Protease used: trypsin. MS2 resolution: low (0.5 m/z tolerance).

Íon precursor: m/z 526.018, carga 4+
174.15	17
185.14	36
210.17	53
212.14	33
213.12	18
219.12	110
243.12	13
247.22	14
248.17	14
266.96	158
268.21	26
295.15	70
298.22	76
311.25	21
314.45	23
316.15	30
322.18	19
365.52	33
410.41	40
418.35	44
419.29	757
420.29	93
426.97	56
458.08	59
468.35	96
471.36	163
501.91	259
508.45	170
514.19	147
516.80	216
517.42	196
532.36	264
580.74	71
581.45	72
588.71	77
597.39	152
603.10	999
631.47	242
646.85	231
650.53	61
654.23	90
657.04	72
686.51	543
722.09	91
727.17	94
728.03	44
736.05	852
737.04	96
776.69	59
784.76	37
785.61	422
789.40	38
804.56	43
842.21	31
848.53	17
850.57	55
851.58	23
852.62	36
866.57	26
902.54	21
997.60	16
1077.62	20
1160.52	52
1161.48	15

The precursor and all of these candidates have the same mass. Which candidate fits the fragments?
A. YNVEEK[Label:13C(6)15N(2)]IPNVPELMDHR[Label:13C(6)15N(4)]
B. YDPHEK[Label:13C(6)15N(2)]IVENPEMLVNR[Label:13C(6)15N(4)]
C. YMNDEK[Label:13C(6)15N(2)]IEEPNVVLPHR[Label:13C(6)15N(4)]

Choice C, YMNDEK[Label:13C(6)15N(2)]IEEPNVVLPHR[Label:13C(6)15N(4)]. Number of matched b and y ions: 6 for A, 5 for B and 23 for C.

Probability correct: 99%
Interpreted peaks:
- y15+++, 603.10
- b12++, 736.05
- y3, 419.29
- b11++, 686.51
- b13++, 785.61
- y4, 532.36
- y5, 631.47
- y16+++, 646.85
- y8++, 471.36
- b12-H2O++, 727.17
- y3 isotope, 420.29
- y11++, 657.04
- b9++, 580.74
- b2, 295.15
- y3++, 210.17
- b9, 1160.52
- b6, 789.40
- y1, 185.14
- b14++, 842.21
- b7, 902.54
- b9 isotope, 1161.48